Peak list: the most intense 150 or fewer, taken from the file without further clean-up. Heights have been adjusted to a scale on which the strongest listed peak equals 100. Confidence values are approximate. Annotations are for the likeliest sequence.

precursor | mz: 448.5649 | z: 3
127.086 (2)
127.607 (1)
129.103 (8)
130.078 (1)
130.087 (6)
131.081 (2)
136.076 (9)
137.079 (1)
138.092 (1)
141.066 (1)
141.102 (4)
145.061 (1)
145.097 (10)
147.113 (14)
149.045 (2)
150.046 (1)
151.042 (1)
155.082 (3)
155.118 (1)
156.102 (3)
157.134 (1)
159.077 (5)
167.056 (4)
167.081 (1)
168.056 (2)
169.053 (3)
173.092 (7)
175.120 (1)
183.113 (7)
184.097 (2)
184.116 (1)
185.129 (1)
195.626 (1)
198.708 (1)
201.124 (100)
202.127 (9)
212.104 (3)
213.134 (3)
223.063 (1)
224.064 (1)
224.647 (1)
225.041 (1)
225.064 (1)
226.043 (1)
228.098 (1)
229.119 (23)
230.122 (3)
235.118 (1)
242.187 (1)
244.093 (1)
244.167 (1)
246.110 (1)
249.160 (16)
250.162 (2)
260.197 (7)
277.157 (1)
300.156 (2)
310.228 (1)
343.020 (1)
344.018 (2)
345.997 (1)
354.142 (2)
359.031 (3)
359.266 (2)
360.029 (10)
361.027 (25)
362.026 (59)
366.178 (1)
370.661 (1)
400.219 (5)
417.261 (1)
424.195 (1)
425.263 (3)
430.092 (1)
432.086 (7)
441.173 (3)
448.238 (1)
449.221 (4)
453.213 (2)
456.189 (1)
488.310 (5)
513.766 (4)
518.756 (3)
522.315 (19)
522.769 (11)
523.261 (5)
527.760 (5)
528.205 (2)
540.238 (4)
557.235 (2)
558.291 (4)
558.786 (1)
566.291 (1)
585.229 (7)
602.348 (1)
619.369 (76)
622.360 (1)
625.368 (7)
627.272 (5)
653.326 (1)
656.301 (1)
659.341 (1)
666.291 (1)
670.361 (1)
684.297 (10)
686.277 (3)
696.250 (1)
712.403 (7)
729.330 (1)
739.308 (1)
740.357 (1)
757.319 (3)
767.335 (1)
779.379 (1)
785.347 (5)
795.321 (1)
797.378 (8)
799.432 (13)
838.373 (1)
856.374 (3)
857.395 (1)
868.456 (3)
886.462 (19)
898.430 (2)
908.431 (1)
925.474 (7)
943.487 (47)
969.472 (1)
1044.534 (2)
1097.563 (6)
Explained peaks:
* 147.113 = y1 +K
* 260.197 = y2 +L
* 359.266 = y3 +V
* 488.310 = y4 +E
* 625.368 = y5 +H
* 712.403 = y6 +S
* 799.432 = y7 +S
* 400.219 = y7++
* 886.462 = y8 +S
* 943.487 = y9 +G
* 1044.534 = y10 +T
* 522.769 = y10++
* 558.291 = y11++ +A
* 229.119 = b2 +DL
* 300.156 = b3 +A
* 856.374 = b9
* 129.103 = y1-H2O
* 130.087 = y1-NH3
* 242.187 = y2-H2O
* 868.456 = y8-H2O
* 925.474 = y9-H2O
* 513.766 = y10-H2O++
* 1097.563 = y11-H2O
* 838.373 = b9-H2O
* 201.124 = a2
* 131.081 = internal TG-CO
* 141.066 = internal TG-H2O
* 145.061 = internal GS
* 145.097 = internal AT-CO
* 155.082 = internal AT-H2O
* 157.134 = internal LA-CO
* 159.077 = internal TG
* 173.092 = internal AT
* 185.129 = internal LA
* 228.098 = internal TGS-H2O
* 246.110 = internal TGS
* 354.142 = internal SHE
* 366.178 = internal HEV
* 441.173 = internal SSHE
* 453.213 = internal SHEV
* 202.127 = a2 isotope
* 230.122 = b2 isotope
Assignment: DLATGSSSHEVLK
Posterior probability: 99%
Mods: none
Error: +0.0 ppm
Explained intensity: 49%
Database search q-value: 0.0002
Observed mass: 1342.673 Da

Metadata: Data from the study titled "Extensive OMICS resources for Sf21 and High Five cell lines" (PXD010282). Species in the dataset: Spodoptera frugiperda and Trichoplusia ni. Experimental condition: strain: High Five; material: cells; extract: tryptic peptides, high pH reversed-phase prefractionated; method: MaxQuant Andromeda peak list, HCD FTMS. Peptides were produced with trypsin as the protease. Charge deconvolution was applied to those fragments whose charge was readable.